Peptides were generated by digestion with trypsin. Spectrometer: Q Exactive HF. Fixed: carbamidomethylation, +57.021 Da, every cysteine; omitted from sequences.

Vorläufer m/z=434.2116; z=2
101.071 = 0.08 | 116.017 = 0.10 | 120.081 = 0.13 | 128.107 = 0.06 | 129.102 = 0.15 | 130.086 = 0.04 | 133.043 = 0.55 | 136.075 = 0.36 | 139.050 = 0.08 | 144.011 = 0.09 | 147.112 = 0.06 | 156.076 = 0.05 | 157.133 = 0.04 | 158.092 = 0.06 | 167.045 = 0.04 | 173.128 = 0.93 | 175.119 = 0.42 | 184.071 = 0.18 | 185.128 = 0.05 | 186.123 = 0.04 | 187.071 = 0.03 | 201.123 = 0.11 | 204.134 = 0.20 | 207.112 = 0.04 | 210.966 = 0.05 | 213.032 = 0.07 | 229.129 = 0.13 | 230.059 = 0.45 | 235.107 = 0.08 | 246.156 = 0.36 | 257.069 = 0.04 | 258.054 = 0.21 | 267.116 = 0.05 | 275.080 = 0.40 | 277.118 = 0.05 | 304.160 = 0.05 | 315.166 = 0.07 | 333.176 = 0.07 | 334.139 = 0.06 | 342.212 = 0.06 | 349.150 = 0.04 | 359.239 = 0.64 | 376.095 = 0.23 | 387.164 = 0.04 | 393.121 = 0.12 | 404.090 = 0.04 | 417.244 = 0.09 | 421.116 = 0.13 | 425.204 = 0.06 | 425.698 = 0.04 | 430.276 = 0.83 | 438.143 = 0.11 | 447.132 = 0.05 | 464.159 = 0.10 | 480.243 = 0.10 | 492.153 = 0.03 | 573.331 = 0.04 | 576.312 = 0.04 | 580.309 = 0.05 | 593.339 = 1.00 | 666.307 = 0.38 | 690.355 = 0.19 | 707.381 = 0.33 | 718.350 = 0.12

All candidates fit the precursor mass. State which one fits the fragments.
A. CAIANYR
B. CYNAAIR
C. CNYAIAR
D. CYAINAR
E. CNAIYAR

Selected: C, CNYAIAR. For the b and y ions, the match counts are 2 for A, 5 for B, 8 for C, 3 for D and 5 for E.

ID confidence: 99%
Assigned peaks: 175.119 -> y1, 246.156 -> y2, 359.239 -> y3, 430.276 -> y4, 593.339 -> y5, 707.381 -> y6, 275.080 -> b2, 438.143 -> b3, 158.092 -> y1-NH3, 229.129 -> y2-NH3, 342.212 -> y3-NH3, 576.312 -> y5-NH3, 690.355 -> y6-NH3, 257.069 -> b2-H2O, 258.054 -> b2-NH3, 421.116 -> b3-NH3, 492.153 -> b4-NH3, 133.043 -> a1, 425.204 -> parent-H2O 2+, 425.698 -> parent-NH3 2+, 157.133 -> internal AI-CO, 185.128 -> internal AI, 207.112 -> internal YA-CO, 235.107 -> internal YA, 349.150 -> internal NYA, 136.075 -> imm Y